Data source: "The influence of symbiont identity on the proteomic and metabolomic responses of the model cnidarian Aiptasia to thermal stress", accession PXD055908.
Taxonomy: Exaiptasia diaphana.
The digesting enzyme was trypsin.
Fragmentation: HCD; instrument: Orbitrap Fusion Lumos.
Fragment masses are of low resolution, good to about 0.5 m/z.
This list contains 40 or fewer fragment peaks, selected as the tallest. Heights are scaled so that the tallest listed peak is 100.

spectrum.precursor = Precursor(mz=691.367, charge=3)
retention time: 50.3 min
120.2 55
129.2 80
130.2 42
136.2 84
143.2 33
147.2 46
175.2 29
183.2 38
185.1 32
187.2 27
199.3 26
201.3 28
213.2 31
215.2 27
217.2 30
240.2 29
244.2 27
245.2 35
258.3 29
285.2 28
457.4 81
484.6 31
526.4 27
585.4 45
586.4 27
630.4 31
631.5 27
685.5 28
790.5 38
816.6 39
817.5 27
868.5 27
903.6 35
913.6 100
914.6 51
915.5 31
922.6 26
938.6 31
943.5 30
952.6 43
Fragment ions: 147.2 (y1 +K); 630.4 (y6); 816.6 (y8 +GE); 913.6 (y9 +P); 457.4 (y9++); 285.2 (b2 +FH); 143.2 (b2++); 129.2 (y1-H2O); 201.3 (y2-NH3); 258.3 (y3-NH3); 685.5 (precursor-H2O+++); 120.2 (imm F); 136.2 (imm Y); 914.6 (y9 isotope)
Match: FHKEPFPLYPGEEIIGAK
Confidence in the match: highly likely
PTMs: none | Intensity explained: 46% | Protein: Major vault protein (A0A913WX96) | Residues: 83-100 | Neutral mass: 2071.079 Da | Order taken from the database: F1-H2, K3-Y9, G11-E12, E13-A17